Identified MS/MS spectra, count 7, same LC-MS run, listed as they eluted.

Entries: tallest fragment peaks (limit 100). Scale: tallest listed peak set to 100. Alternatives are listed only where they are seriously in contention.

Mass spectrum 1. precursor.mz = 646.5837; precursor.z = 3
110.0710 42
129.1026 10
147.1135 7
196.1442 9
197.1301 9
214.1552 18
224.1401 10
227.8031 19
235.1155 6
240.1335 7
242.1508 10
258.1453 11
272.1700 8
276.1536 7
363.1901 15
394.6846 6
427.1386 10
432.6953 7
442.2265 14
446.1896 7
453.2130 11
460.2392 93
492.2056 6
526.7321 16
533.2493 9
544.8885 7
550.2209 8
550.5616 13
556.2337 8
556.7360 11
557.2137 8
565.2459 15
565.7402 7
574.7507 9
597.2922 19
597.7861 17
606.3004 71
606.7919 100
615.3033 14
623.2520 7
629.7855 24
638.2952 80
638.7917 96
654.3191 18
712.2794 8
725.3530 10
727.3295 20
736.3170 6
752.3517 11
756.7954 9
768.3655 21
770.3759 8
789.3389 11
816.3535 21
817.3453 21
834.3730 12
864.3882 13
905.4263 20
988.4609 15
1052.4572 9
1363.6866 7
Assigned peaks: 110.0710: Imm-H | 272.1700: y2 | 427.1386: b3 | 432.6953: y7 2+ | 550.2209: y13 3+ | 712.2794: y11-NH3 2+ | 727.3295: y6 | 864.3882: y7
Proposed sequence: C[Carbamidomethyl]EHAC[Carbamidomethyl]QC[Carbamidomethyl]QHGTC[Carbamidomethyl]HPR - 90%
Likely also present: QLM[Oxidation]HNGHPSEK, 2+, precursor 647.30. Ions: 147.1135: y1 | 242.1508: b2 | 276.1536: y2 | 460.2392: y4 | 654.3191: y6 | 768.3655: y7 | 905.4263: y8 | 1052.4572: y9

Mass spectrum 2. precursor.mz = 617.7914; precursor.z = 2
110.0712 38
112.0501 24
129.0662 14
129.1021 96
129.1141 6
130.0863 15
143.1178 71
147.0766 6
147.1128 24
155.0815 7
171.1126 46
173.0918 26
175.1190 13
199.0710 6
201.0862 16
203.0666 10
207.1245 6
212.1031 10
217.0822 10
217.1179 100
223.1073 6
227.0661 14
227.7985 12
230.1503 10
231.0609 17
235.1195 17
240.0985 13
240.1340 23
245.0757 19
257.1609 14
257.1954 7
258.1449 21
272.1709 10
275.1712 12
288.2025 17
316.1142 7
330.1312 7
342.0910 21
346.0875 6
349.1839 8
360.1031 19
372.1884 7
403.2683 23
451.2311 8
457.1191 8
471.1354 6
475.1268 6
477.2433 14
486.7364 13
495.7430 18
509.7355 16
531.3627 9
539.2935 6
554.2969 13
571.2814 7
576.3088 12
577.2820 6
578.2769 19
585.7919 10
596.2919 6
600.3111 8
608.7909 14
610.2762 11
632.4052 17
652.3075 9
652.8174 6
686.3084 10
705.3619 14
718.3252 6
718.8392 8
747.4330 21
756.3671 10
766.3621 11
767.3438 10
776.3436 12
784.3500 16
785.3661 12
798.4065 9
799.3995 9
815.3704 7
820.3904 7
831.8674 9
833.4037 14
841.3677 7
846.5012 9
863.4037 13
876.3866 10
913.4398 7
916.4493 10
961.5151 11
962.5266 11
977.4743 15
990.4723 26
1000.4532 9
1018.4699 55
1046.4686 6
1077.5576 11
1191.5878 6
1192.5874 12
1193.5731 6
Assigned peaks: 110.0712: Imm-H | 129.1141: Imm-R | 217.1179: y2 | 240.0985: b2-H2O | 451.2311: y4 | 509.7355: b9 2+ | 608.7909: prec-H2O 2+ | 767.3438: b7-NH3 | 784.3500: b7 | 863.4037: b8-H2O | 977.4743: y9 | 990.4723: a9 | 1000.4532: b9-H2O | 1018.4699: b9
Proposed sequence: EQGPSREPHPT - 85%
Likely also present: VAEDDEDDDVDTKKQK, 3+, precursor 617.28. Ions: 147.1128: y1 | 171.1126: b2 | 275.1712: y2 | 531.3627: y4 | 632.4052: y5 | 747.4330: y6 | 846.5012: y7 | 1191.5878: y10

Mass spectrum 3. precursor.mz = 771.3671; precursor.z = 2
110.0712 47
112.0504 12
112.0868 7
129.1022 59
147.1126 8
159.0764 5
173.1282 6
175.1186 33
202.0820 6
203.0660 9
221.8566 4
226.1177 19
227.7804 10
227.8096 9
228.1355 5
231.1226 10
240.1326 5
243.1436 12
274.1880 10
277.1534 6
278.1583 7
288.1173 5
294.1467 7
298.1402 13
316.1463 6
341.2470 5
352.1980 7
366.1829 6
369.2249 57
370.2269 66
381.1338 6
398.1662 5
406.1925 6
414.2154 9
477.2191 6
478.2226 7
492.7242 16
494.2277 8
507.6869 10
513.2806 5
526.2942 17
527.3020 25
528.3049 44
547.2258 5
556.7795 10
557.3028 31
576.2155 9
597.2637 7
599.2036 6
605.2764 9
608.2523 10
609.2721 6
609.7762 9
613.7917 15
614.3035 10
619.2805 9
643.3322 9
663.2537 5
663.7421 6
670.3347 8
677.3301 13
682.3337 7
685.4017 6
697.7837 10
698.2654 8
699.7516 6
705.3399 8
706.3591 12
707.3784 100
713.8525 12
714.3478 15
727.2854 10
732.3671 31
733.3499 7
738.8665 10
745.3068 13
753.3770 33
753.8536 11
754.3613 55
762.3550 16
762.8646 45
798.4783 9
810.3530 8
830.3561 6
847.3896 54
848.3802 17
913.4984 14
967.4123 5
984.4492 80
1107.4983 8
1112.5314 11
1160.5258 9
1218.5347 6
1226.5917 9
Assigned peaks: 110.0712: Imm-H | 112.0868: Imm-R-NH3 | 175.1186: y1 | 203.0660: b2 | 298.1402: b3-H2O | 316.1463: b3 | 492.7242: y8 2+ | 556.7795: y9 2+ | 605.2764: y10-NH3 2+ | 613.7917: y10 2+ | 619.2805: y5 | 670.3347: y11 2+ | 677.3301: b6-H2O | 705.3399: y12-NH3 2+ | 713.8525: y12 2+ | 714.3478: y6-H2O | 732.3671: y6 | 762.3550: prec-H2O 2+ | 762.8646: prec-NH3 2+ | 830.3561: y7-NH3 | 847.3896: y7 | 967.4123: y8-NH3 | 984.4492: y8 | 1112.5314: y9 | 1226.5917: y10
Proposed sequence: DSINKHDLNNSER - 99%

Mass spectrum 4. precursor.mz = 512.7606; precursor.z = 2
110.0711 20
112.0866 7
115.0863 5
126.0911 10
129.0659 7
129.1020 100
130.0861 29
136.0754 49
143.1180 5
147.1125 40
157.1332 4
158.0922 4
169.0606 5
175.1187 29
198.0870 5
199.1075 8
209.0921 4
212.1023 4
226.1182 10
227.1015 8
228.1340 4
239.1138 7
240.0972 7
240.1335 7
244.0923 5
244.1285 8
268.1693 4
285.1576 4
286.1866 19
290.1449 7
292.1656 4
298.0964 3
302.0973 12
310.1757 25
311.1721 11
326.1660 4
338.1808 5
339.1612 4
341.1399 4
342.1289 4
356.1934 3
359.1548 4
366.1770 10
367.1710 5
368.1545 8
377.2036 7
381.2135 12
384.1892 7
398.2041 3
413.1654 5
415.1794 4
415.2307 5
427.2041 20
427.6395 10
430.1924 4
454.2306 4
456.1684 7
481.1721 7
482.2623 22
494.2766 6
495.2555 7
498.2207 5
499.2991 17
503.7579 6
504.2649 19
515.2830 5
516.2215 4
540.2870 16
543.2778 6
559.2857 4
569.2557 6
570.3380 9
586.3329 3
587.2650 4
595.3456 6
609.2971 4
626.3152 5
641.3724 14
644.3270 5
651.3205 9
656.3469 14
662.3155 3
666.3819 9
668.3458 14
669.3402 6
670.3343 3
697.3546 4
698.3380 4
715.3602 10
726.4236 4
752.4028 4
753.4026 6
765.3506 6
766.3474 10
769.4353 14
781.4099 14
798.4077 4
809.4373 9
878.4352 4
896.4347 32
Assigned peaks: 110.0711: Imm-H | 112.0866: Imm-R-NH3 | 158.0922: y1-NH3 | 169.0606: b2-H2O | 175.1187: y1 | 244.0923: b3 | 290.1449: y2 | 326.1660: y5-NH3 2+ | 427.2041: y3 | 503.7579: prec-H2O 2+ | 540.2870: y4 | 651.3205: y5-NH3 | 668.3458: y5
Proposed sequence: EGGLQIHDR - 90%
Likely also present: KDDAITAYK, 2+, precursor 512.77. Ions: 147.1125: y1 | 244.1285: b2 | 310.1757: y2 | 359.1548: b3 | 381.2135: y3 | 430.1924: b4 | 482.2623: y4 | 543.2778: b5 | 595.3456: y5 | 644.3270: b6 | 666.3819: y6 | 715.3602: b7 | 781.4099: y7 | 896.4347: y8

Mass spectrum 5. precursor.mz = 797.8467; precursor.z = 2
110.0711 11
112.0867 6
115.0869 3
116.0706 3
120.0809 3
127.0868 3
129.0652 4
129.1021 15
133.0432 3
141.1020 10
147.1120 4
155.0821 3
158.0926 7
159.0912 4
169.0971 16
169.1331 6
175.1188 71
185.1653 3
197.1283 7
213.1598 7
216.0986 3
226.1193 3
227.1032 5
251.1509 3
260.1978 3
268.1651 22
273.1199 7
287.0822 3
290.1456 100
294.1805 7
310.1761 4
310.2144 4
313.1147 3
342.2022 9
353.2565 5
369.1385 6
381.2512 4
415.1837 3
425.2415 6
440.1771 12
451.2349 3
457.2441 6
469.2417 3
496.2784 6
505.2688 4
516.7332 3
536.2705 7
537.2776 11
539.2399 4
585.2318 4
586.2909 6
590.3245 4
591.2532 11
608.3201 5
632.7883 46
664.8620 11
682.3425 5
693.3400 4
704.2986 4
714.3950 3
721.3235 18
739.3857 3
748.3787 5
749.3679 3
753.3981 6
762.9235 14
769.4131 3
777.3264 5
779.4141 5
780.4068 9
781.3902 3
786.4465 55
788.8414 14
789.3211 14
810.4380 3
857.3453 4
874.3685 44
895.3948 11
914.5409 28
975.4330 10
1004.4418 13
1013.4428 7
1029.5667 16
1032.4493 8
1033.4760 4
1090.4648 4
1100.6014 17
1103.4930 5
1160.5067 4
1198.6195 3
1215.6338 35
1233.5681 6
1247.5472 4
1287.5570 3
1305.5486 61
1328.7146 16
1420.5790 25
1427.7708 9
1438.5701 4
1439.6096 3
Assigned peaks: 112.0867: Imm-R-NH3 | 120.0809: Imm-F | 127.0868: int(PG-CO) | 129.0652: b2 | 155.0821: int(PG) | 158.0926: y1-NH3 | 159.0912: Imm-W | 175.1188: y1 | 216.0986: b3 | 273.1199: y2-NH3 | 290.1456: y2 | 313.1147: b4-H2O | 585.2318: int(PGEWD) | 591.2532: y4 | 632.7883: y10 2+ | 704.2986: b7-NH3 | 721.3235: b7 | 788.8414: prec-H2O 2+ | 857.3453: y7-NH3 | 874.3685: y7 | 1004.4418: b10 | 1013.4428: y8-NH3 | 1160.5067: y9-NH3 | 1247.5472: y10-NH3 | 1305.5486: b12 | 1420.5790: b13
Proposed sequence: AGSDSFRPGEWDDR - 99%
Likely also present: APVIDADKPVSSQLR, 2+, precursor 798.44. Ions: 169.0971: b2 | 268.1651: b3 | 381.2512: b4 | 496.2784: b5 | 590.3245: y5 | 682.3425: b7 | 786.4465: y7 | 810.4380: b8 | 914.5409: y8 | 1029.5667: y9 | 1100.6014: y10 | 1215.6338: y11 | 1328.7146: y12

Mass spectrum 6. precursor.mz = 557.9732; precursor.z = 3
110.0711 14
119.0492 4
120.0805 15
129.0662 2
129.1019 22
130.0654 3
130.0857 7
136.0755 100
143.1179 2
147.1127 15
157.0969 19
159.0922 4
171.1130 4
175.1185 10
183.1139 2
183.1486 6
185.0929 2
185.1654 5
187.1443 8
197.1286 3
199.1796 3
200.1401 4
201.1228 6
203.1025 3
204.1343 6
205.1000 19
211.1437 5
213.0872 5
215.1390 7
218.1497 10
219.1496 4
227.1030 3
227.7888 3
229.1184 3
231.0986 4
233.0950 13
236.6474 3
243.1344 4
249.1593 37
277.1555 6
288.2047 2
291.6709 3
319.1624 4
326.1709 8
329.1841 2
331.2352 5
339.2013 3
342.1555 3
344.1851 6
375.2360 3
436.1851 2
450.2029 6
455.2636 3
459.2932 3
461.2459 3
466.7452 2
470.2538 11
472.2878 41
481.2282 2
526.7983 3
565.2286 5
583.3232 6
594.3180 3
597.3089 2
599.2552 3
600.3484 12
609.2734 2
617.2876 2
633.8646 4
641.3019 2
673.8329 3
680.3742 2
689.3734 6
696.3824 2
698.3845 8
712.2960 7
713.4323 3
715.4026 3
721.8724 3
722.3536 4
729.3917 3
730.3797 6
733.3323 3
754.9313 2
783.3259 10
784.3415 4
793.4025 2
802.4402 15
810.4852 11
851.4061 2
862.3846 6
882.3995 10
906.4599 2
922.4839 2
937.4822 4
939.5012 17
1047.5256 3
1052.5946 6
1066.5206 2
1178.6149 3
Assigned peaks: 110.0711: Imm-H | 129.1019: y1-H2O | 130.0857: y1-NH3 | 136.0755: Imm-Y | 147.1127: y1 | 187.1443: int(TL-CO) | 197.1286: int(TL-H2O) | 200.1401: y2-H2O | 201.1228: y2-NH3 | 203.1025: int(ET-CO) | 213.0872: int(ET-H2O) | 215.1390: int(TL) | 218.1497: y2 | 231.0986: int(ET) | 243.1344: int(LE) | 249.1593: a2 | 277.1555: b2 | 326.1709: int(LET-H2O) | 331.2352: y3 | 344.1851: int(LET) | 459.2932: y4 | 461.2459: y8-H2O 2+ | 470.2538: y8 2+ | 526.7983: y9 2+ | 633.8646: y11 2+ | 689.3734: y12-H2O 2+ | 698.3845: y12 2+ | 715.4026: y6 | 754.9313: y13 2+ | 802.4402: y7 | 922.4839: y8-NH3 | 939.5012: y8 | 1052.5946: y9
Proposed sequence: YLETLLHSQQQLAK - 99%

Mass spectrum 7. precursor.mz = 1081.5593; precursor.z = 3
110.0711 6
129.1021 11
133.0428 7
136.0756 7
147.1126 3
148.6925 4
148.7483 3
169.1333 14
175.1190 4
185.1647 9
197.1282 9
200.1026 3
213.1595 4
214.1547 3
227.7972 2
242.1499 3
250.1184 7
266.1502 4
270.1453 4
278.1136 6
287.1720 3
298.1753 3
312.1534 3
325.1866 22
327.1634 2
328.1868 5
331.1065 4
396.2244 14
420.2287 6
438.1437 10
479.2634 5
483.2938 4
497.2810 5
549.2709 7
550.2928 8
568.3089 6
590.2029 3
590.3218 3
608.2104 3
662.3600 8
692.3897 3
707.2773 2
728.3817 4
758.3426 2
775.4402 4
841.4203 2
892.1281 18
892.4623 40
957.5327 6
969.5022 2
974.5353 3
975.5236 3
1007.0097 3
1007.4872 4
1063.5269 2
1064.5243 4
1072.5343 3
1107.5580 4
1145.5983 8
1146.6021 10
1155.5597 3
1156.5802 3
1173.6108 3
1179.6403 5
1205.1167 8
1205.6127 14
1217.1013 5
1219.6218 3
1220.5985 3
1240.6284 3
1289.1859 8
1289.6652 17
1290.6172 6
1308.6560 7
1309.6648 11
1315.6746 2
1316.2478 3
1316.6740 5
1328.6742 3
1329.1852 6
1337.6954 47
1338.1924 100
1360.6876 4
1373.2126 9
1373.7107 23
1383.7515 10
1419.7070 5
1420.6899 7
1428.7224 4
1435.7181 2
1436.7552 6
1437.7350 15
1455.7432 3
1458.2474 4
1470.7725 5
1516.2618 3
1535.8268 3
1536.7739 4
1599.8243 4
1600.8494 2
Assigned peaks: 133.0428: Imm-C(cam) | 136.0756: Imm-Y | 185.1647: a2 | 213.1595: b2 | 328.1868: b3 | 957.5327: y8 | 1156.5802: y10-NH3 | 1173.6108: y10 | 1217.1013: y22 2+ | 1309.6648: y24 2+ | 1383.7515: y12 | 1455.7432: b27 2+ | 1458.2474: y27 2+ | 1470.7725: y13 | 1599.8243: y14
Proposed sequence: VIDPVTGKPC[Carbamidomethyl]AGTAYLESPLSEPREELKVS - 90%
Likely also present: NYC[Carbamidomethyl]STVQYGNAQIIEC[Carbamidomethyl]LK, 2+, precursor 1081.00. Ions: 147.1126: y1 | 278.1136: b2 | 420.2287: y3 | 438.1437: b3 | 549.2709: y4 | 775.4402: y6 | 974.5353: y8 | 1145.5983: y10 | 1308.6560: y11

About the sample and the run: Sample: Mus musculus. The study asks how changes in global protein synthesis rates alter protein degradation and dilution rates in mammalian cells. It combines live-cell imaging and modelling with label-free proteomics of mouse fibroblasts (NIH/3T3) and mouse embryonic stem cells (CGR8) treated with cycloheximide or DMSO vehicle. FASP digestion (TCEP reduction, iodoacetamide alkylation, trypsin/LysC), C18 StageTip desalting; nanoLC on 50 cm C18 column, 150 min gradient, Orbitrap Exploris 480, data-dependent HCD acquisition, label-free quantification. enzyme=trypsin. Recorded with HCD fragmentation (instrument: Orbitrap Exploris 480).